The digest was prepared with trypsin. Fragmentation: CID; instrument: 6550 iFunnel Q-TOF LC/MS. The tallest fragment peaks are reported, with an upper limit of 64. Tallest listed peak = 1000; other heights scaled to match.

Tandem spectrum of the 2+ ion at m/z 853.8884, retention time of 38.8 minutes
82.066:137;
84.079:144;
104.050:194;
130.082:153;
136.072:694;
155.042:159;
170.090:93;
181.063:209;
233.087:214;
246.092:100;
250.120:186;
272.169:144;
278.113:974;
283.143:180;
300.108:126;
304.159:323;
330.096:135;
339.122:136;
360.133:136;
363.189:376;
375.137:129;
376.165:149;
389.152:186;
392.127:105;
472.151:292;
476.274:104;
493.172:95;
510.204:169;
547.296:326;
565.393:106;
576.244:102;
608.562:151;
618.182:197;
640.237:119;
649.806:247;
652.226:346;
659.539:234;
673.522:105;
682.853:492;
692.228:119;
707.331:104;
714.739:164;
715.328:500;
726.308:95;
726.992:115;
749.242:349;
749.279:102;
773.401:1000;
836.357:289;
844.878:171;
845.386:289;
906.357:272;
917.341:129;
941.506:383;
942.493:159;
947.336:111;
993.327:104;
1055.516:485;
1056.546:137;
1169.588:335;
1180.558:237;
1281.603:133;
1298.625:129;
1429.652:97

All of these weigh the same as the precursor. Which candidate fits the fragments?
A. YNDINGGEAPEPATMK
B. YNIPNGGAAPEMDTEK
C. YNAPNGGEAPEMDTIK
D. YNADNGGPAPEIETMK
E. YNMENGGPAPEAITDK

Option E: YNMENGGPAPEAITDK. Count of matched b and y ions: 5 for A, 3 for B, 4 for C, 3 for D and 11 for E.

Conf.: very strong, 99%
Explained peaks: Imm-M at 104.050; internal NM at 246.092; a2 at 250.120; b2 at 278.113; y3 at 363.189; b3-NH3 at 392.127; y4 at 476.274; y13 2+ at 649.806; b6-NH3 at 692.228; y14 2+ at 715.328; b7-NH3 at 749.242; y7 at 773.401; precursor-H2O 2+ at 844.878; precursor-NH3 2+ at 845.386; b9-NH3 at 917.341; y9 at 941.506; y11 at 1055.516; y12 at 1169.588; y13-NH3 at 1281.603; y13 at 1298.625; y14 at 1429.652